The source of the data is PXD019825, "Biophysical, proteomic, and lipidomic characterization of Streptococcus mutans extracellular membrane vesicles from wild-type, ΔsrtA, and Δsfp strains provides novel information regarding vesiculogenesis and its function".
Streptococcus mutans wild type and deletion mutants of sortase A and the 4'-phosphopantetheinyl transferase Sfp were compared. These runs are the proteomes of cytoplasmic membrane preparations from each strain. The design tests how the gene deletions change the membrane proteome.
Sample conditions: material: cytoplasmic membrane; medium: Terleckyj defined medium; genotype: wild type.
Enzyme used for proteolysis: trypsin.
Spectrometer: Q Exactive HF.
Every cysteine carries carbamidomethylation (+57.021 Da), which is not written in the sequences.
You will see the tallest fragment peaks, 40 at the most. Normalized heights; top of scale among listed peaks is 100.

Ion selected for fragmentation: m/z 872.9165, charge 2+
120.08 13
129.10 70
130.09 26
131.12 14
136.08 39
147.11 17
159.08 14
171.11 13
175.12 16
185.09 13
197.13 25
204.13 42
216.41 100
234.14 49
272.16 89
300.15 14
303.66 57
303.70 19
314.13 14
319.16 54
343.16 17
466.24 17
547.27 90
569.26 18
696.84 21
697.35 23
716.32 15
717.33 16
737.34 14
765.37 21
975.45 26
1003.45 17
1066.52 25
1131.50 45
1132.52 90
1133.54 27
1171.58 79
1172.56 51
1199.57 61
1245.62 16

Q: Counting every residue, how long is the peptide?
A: Length: 16 residues.

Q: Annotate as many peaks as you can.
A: y1 = 147.11; y2 = 204.13; y3 = 319.16; y6 = 716.32; y10 = 1131.50; y13++ = 737.34; b2 = 159.08; b3 = 272.16; y1-H2O = 129.10; y1-NH3 = 130.09; int LND = 343.16; immonium F = 120.08; immonium Y = 136.08

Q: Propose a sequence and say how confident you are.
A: TGLLNDPNGFSYFN[Deamidated]GK
How sure: 99%

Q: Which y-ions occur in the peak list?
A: y1, y2, y3, y6, y10 and y13.

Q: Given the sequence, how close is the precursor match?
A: Using the theoretical m/z of 872.9125, one obtains an error of +4.6 ppm.

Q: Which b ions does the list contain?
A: b2 and b3.

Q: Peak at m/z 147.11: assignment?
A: It is y1 at m/z 147.11: the last residue (K), charge 1+.